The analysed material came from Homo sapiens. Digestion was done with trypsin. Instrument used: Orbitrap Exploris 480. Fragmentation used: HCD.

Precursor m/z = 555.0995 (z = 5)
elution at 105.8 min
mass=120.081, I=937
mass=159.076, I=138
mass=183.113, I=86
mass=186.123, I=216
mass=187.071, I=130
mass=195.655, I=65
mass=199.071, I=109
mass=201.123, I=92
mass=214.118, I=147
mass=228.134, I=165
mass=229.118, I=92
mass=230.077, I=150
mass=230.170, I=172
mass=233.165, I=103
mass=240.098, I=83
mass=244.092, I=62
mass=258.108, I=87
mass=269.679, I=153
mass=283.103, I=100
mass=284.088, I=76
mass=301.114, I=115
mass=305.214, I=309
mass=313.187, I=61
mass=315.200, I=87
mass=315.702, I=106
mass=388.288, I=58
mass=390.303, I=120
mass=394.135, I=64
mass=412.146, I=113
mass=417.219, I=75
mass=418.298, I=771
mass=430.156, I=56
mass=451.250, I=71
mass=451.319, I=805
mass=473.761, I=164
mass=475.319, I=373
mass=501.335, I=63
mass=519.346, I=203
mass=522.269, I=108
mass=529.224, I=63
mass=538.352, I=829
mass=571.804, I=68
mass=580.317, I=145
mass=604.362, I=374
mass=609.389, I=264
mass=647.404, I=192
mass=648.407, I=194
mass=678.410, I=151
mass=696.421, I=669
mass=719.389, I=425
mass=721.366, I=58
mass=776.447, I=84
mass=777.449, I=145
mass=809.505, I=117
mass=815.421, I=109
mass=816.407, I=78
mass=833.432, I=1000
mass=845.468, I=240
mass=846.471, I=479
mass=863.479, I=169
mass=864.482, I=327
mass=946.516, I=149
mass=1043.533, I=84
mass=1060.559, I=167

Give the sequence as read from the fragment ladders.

Given a precursor m/z of 555.0995 and a charge of 5+, the neutral mass equals 2770.461 Da.

y series from the C-terminal end, starting value H2O + H+ (19.018):
y1 451.319: +432.301 = K(+304.21)
y2 538.352: +87.033 = S
y3 609.389: +71.037 = A
y4 696.421: +87.032 = S
y5 809.505: +113.084 = L/I
From: last y ion; to: whole peptide (MH+); difference: 1961.96 = unidentified residues

Starting from a proton (1.007), the b series reads from the N-terminus:
b1 418.298: +417.291 = L/I with the terminal +304.21
b2 475.319: +57.021 = G
b3 604.362: +129.043 = E
b4 719.389: +115.027 = D
b5 833.432: +114.043 = N
b6 946.516: +113.084 = L/I
b7 1060.559: +114.043 = N

Across the two ladders, b 1060.559 to the complement of y 809.505: 902.41 = unidentified residues

These steps get as far as [+304.2071]-LGEDNLN<902.41>LSASK[+304.2071], leaving the gaps open. I and L are not distinguished.

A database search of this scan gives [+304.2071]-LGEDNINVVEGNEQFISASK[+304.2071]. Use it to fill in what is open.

902.41: VVEGNEQF, 902.413 by calculation
The whole peptide comes to 2770.463 Da, against 2770.461 measured.

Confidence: near certain, 99%
Assignments:
| m/z | ion |
|---|---|
| 451.319 | y1+ |
| 538.352 | y2+ |
| 269.679 | y2++ |
| 609.389 | y3+ |
| 696.421 | y4+ |
| 809.505 | y5+ |
| 418.298 | b1+ |
| 475.319 | b2+ |
| 604.362 | b3+ |
| 719.389 | b4+ |
| 833.432 | b5+ |
| 946.516 | b6+ |
| 1060.559 | b7+ |
| 678.410 | y4-H2O+ |
| 815.421 | b5-H2O+ |
| 816.407 | b5-NH3+ |
| 1043.533 | b7-NH3+ |
| 390.303 | a1+ |
| 159.076 | internal-SA |
| 183.113 | internal-IS-H2O |
| 186.123 | internal-NV-CO |
| 187.071 | internal-GE |
| 201.123 | internal-IS |
| 214.118 | internal-NV |
| 228.134 | internal-NI |
| 229.118 | internal-VE |
| 230.077 | internal-DN |
| 240.098 | internal-EQ-H2O |
| 244.092 | internal-NE |
| 258.108 | internal-EQ |
| 283.103 | internal-EGN-H2O |
| 301.114 | internal-EGN |
| 313.187 | internal-NVV |
| 430.156 | internal-EGNE |
| 120.081 | imm(F) |
| 305.214 | cleaved tag |